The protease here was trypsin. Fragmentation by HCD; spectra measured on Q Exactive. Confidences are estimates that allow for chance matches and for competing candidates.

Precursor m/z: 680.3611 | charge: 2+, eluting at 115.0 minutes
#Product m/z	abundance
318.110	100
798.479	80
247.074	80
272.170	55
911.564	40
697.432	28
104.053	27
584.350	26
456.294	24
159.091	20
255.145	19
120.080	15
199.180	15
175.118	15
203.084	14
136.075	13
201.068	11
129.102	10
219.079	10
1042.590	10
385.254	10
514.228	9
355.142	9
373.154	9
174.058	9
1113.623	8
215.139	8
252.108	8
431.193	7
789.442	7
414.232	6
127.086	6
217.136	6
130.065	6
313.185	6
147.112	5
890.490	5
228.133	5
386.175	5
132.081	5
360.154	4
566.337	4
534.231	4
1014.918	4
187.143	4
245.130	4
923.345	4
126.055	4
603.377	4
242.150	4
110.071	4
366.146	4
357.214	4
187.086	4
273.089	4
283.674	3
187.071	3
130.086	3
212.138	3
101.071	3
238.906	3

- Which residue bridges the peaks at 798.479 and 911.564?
  Gap 113.085: leucine or isoleucine (L/I), residue mass 113.084.

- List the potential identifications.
  MDAMLTLQALPR, confident, 99%

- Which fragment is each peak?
  101.071: imm(Q), 104.053: imm(M), 175.118: y1, 187.071: internal DA, 187.143: internal LT-CO, 203.084: internal AM, 215.139: internal LT, 217.136: internal ML-CO, 219.079: a2, 242.150: internal LQ, 245.130: internal ML, 247.074: b2, 255.145: y2-NH3, 272.170: y2, 313.185: internal LQA, 318.110: b3, 385.254: y3, 414.232: internal TLQA, 431.193: internal DAML, 456.294: y4, 584.350: y5, 697.432: y6, 798.479: y7, 911.564: y8

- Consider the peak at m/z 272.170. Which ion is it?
  At m/z 272.170 the ion is y2, which denotes the last 2 residues (PR), charge 1+.

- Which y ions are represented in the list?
  y1, y2, y3, y4, y5, y6, y7 and y8.

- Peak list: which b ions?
  b2 and b3.

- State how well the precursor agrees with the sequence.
  The deviation from the calculated m/z of 680.3598 is +1.9 ppm.